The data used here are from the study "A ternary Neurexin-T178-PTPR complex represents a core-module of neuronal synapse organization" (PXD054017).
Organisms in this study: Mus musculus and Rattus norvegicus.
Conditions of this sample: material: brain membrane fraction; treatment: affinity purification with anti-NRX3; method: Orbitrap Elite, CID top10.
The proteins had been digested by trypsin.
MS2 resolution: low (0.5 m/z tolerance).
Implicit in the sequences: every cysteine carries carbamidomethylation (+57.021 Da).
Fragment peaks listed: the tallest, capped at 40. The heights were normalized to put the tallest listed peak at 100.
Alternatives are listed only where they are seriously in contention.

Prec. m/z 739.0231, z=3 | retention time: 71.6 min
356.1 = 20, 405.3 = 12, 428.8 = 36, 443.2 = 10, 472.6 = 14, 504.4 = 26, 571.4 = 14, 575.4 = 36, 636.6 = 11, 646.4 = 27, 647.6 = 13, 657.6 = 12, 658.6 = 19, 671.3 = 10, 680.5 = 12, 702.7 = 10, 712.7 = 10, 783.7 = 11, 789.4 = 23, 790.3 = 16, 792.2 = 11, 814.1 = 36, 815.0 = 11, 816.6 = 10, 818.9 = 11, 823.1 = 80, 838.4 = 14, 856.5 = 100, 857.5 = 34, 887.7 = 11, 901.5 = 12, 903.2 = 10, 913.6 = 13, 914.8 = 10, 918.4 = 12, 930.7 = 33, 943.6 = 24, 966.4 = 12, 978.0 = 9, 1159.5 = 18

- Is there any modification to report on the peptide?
  Yes, list cyclisation to pyroglutamate on the N-terminus.

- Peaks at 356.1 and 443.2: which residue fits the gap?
  The spacing comes out at 87.1. That corresponds to serine (S), residue mass 87.0.

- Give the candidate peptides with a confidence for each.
  (-17.03)-QLMSQSQDEELSPLAAVETR
Estimated probability: 0.99

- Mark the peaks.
  856.5: y8 | 823.1: y15++ | 575.4: y5 | 814.1: y15-H2O++ | 428.8: y8++ | 857.5: y8 13C | 930.7: y17++ | 646.4: y6 | 504.4: y4 | 943.6: y9 | 356.1: b3 | 1159.5: b10 | 571.4: b5 or b10-H2O++ | 472.6: y9++ | 647.6: y6 13C | 680.5: b12++ | 901.5: b8 | 405.3: y3 | 443.2: b4

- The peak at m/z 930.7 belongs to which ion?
  Ion y17++ is the peak at m/z 930.7: the last 17 residues (SQSQDEELSPLAAVETR), charge 2+.

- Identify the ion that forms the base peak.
  The peak at m/z 856.5 is the ion y8, which here means the last 8 residues (PLAAVETR), charge 1+.

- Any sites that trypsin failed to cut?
  Missed sites: 0.